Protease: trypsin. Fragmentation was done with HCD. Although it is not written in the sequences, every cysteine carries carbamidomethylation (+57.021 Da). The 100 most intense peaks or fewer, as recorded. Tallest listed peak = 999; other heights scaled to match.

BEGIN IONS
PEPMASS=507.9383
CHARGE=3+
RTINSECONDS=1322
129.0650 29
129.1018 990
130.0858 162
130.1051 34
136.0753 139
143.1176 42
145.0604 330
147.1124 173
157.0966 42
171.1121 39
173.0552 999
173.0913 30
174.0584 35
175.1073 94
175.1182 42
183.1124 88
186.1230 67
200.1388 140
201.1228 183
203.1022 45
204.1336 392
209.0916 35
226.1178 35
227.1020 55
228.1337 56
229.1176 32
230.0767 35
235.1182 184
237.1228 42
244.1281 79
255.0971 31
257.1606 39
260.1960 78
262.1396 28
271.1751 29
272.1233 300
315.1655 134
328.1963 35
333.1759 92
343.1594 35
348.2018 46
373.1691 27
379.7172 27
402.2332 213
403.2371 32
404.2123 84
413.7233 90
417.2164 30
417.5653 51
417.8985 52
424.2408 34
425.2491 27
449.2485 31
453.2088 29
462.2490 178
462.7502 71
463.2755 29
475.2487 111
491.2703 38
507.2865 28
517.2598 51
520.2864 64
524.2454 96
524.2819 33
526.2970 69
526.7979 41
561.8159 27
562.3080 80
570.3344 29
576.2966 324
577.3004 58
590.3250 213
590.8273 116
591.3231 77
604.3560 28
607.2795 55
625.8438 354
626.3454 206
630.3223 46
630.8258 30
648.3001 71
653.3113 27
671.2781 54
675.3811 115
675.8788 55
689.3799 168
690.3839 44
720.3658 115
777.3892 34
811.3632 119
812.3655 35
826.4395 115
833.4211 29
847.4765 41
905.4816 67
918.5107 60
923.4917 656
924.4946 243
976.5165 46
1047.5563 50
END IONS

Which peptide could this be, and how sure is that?
[+43.0058]-EVAGAKPHITAAEGK, secure

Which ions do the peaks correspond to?
129.07,int AG
129.10,y1-H2O
130.09,y1-NH3
130.11,y1-H2O M+1
143.12,int VA-CO
145.06,a1
147.11,y1
171.11,int VA
173.06,b1
173.09,int TA
174.06,b1 M+1
186.12,y2-H2O
200.14,int AK
204.13,y2
228.13,int VAG
235.12,int PH
244.13,a2
257.16,int GAK
272.12,b2
315.17,a3
328.20,int AGAK
333.18,y3
343.16,b3
348.20,int PHI
373.17,int TAAE
404.21,y4
413.72,y8^2
417.22,b8^2
417.57,y13^3
417.90,y13^3 M+1
449.25,int PHIT
453.21,b5-H2O
462.25,y9^2
462.75,y9^2 M+1
475.25,y5
520.29,int PHITA
524.28,b10^2
526.30,y10^2
526.80,y10^2 M+1
561.82,y11^2
576.30,y6
577.30,y6 M+1
590.33,y12^2
590.83,y12^2 M+1
591.32,int PHITAA
625.84,y13^2
626.35,y13^2 M+1
675.38,y14^2
675.88,y14^2 M+1
689.38,y7
690.38,y7 M+1
826.44,y8
833.42,b8
905.48,y9-H2O
923.49,y9
924.49,y9 M+1
1047.56,b10